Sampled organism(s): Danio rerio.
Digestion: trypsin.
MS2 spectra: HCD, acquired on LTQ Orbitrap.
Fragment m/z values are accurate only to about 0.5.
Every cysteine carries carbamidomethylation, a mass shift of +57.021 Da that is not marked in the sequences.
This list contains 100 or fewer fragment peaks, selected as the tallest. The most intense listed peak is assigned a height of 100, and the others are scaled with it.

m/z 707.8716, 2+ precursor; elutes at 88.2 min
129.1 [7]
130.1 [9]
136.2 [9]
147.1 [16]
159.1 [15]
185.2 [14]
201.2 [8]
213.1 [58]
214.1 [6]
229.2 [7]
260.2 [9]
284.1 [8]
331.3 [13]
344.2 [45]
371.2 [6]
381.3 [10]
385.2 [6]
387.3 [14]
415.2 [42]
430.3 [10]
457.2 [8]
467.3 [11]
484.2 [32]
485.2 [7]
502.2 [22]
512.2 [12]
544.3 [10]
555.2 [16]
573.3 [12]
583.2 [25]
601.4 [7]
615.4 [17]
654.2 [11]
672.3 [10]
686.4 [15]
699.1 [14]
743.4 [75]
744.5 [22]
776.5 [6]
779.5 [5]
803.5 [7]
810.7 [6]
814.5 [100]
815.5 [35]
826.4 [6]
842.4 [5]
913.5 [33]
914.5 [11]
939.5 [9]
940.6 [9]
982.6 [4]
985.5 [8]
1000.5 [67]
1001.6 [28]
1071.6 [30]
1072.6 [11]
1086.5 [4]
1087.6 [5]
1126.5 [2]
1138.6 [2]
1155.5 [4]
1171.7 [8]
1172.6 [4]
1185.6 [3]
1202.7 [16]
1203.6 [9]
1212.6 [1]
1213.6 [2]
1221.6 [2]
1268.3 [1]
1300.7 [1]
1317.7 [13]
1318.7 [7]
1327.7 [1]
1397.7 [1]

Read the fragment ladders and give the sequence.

Precursor m/z = 707.8716, charge = 2+, neutral mass = 1413.729 Da.

Series: y; read from: C-terminus; start: water plus a proton (19.018):
y1 147.1: +128.1 = K/Q
y2 260.2: +113.1 = L/I
y3 331.3: +71.1 = A
y4 430.3: +99.0 = V
y5 544.3: +114.0 = N
y6 615.4: +71.1 = A
y7 686.4: +71.0 = A
y8 743.4: +57.0 = G
y9 814.5: +71.1 = A
y10 913.5: +99.0 = V
y11 1000.5: +87.0 = S
y12 1071.6: +71.1 = A
y13 1202.7: +131.1 = M
y14 1317.7: +115.0 = D
From the final y ion to the whole peptide (MH+): 97.0 = P

The b series is read from the N-terminus and starts from a proton (1.007):
b2 213.1: +212.1 = possibly D + P, or L/I + V (order not shown)
b3 344.2: +131.1 = M
b4 415.2: +71.0 = A
b5 502.2: +87.0 = S
b6 601.4: +99.2 = V
b7 672.3: +70.9 = A
b ion 985.5: +313.2 = a stretch of undetermined residues
b ion 1155.5: +170.0 = possibly A + V, or G + L/I (order not shown)
Remaining mass between the last b ion and MH+ - H2O: 241.2 = possibly K/Q + L/I (order not shown)

The matching sequence is PDMASVAGAANVAIK, which has a calculated mass of 1413.729 Da. The mass differences alone cannot distinguish L from I or K from Q.

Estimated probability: 99%
Interpreted peaks: y1 at 147.1, y2 at 260.2, y3 at 331.3, y4 at 430.3, y5 at 544.3, y6 at 615.4, y7 at 686.4, y8 at 743.4, y9 at 814.5, y10 at 913.5, y10 2+ at 457.2, y11 at 1000.5, y12 at 1071.6, y13 at 1202.7, y14 at 1317.7, b2 at 213.1, b3 at 344.2, b4 at 415.2, b5 at 502.2, b6 at 601.4, b7 at 672.3, b11 at 985.5, b13 at 1155.5, y1-H2O at 129.1, y1-NH3 at 130.1, y11-H2O at 982.6, y13-NH3 at 1185.6, y14-NH3 at 1300.7, b5-H2O at 484.2, b6-H2O at 583.2, b7-H2O at 654.2, b13-NH3 at 1138.6, a2 at 185.2, a6 at 573.3, prec-H2O 2+ at 699.1, b5-H2O iso1 at 485.2, y8 iso1 at 744.5, y9 iso1 at 815.5, y10 iso1 at 914.5, y11 iso1 at 1001.6, y12 iso1 at 1072.6, y13 iso1 at 1203.6, y14 iso1 at 1318.7